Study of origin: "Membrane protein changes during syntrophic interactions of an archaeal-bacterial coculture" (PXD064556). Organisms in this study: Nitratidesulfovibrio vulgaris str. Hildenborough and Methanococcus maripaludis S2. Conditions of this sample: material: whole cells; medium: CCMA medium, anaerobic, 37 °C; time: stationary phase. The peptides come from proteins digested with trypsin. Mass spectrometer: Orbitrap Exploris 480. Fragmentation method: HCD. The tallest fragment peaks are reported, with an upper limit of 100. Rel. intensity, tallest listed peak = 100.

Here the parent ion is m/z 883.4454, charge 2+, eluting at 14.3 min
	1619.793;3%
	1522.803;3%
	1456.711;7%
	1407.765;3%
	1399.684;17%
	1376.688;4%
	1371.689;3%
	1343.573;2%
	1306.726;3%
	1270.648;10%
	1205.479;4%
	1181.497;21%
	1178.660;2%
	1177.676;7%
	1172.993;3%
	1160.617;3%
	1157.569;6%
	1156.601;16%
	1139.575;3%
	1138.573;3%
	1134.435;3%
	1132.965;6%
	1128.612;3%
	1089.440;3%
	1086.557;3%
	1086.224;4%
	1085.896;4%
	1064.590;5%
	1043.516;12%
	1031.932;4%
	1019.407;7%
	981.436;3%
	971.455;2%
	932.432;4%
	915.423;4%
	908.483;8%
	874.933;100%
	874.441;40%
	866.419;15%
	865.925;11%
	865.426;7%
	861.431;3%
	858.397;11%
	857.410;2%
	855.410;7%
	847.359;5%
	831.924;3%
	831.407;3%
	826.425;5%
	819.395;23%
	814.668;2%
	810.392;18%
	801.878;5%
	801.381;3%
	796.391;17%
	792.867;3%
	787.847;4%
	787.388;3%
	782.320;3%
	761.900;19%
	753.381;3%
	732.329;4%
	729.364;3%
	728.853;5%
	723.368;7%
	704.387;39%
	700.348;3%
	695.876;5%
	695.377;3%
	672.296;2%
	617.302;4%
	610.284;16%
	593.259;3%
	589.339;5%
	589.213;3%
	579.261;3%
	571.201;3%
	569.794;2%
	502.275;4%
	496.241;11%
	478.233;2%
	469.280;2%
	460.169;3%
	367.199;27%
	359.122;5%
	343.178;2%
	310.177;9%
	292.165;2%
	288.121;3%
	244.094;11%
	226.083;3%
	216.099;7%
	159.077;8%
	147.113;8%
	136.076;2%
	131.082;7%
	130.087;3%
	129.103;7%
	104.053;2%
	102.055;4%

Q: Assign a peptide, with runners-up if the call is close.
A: NEDTELRGKINEGYK, 99%

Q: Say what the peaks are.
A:
147.113,y1
310.177,y2
367.199,y3
496.241,y4
610.284,y5
723.368,y6
908.483,y8
1064.590,y9
1177.676,y10
589.339,y10(2+)
1306.726,y11
1407.765,y12
704.387,y12(2+)
1522.803,y13
761.900,y13(2+)
826.425,y14(2+)
244.094,b2
359.122,b3
460.169,b4
589.213,b5
858.397,b7
915.423,b8
1043.516,b9
1156.601,b10
1270.648,b11
1399.684,b12
700.348,b12(2+)
1456.711,b13
728.853,b13(2+)
1619.793,b14
810.392,b14(2+)
129.103,y1-H2O
130.087,y1-NH3
292.165,y2-H2O
478.233,y4-H2O
593.259,y5-NH3
695.377,y12-H2O(2+)
695.876,y12-NH3(2+)
753.381,y13-NH3(2+)
226.083,b2-H2O
571.201,b5-H2O
1139.575,b10-NH3
569.794,b10-H2O(2+)
801.381,b14-H2O(2+)
801.878,b14-NH3(2+)
216.099,a2
1128.612,a10
1371.689,a12
874.441,precursor-H2O(2+)
874.933,precursor-NH3(2+)
102.055,imm(E)
136.076,imm(Y)
Probable second peptide in the scan: SAEPSDTVERADADADGDDDDAQQR (3+, m/z 883.70): b2 159.077, b3 288.121, y4 502.275, y5 617.302, y6 732.329, y7 847.359, y9 1019.407, y10 1134.435, y11 1205.479